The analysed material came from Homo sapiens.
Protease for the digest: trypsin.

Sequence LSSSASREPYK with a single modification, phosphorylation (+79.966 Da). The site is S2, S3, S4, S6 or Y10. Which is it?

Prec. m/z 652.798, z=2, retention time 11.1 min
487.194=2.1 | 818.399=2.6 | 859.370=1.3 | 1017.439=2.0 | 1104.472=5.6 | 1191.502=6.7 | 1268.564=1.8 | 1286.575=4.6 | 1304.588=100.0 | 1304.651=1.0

The site is Y10, that is, LSSSASREPY[Phospho]K. Compatible with y3 at 487.194 and b8 at 818.399: Y10. Not compatible: S6. Modification at Y10 explains y3 at 487.194, b8 at 818.399 and y6 at 859.370; modification at S4 does not. Ion(s) y3 at 487.194, b8 at 818.399 and y8 at 1017.439: match for Y10, no match for S3.

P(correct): 99%
Fragment ions:
1304.588 → prec
1191.502 → y10
1104.472 → y9
818.399 → b8
487.194 → y3
1017.439 → y8
859.370 → y6